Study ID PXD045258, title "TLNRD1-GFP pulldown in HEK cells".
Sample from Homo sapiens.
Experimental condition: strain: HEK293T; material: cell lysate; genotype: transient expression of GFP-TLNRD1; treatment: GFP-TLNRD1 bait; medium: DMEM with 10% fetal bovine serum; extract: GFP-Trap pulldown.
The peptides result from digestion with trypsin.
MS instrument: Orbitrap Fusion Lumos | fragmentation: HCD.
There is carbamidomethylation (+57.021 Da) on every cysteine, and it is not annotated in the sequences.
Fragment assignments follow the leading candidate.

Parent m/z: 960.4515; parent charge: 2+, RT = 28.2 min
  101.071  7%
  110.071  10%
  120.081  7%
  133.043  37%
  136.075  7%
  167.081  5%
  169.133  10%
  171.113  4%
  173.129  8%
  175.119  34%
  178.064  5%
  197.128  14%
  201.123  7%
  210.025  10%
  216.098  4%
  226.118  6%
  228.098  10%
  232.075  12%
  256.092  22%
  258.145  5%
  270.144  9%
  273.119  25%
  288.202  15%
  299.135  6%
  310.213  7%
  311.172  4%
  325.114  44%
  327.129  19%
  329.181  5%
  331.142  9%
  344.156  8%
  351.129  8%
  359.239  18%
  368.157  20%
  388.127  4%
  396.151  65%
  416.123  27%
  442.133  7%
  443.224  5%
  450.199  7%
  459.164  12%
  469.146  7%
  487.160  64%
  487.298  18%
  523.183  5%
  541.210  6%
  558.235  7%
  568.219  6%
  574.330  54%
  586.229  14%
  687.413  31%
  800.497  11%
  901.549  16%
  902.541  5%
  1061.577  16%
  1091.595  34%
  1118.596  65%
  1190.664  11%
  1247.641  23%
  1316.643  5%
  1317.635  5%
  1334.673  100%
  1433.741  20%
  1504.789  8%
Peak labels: y1 +R at 175.119, y2 +L at 288.202, y3 +A at 359.239, y4 +Q at 487.298, y5 +S at 574.330, y6 +L at 687.413, y7 +L at 800.497, y8 +T at 901.549, y9 +C at 1061.577, y10 +G at 1118.596, y11 +E at 1247.641, y12 +S at 1334.673, y13 +V at 1433.741, y14 +A at 1504.789, b3 +N(-nh3)SA at 256.092, b4 +C at 416.123, b5 +A at 487.160, b6 +V at 586.229, y12-NH3 at 1317.635, b5-H2O at 469.146, b6-H2O at 568.219, a3 at 228.098, a4 at 388.127, a5 at 459.164, a6 at 558.235, int(AV) at 171.113, int(LS-CO) at 173.129, int(LS) at 201.123, int(SQ) at 216.098, int(AC) at 232.075, int(AVS) at 258.145, int(LSQ-H2O) at 311.172, int(LSQ) at 329.181, int(CAV) at 331.142, imm Q at 101.071, imm C(cam) at 133.043
ID: N(-nh3)SACAVSEGCTLLSQALR
ID confidence: 0.70
Lower-ranked matches: another sequence or form (confidence 0.30)
Measured neutral mass: 1918.888 Da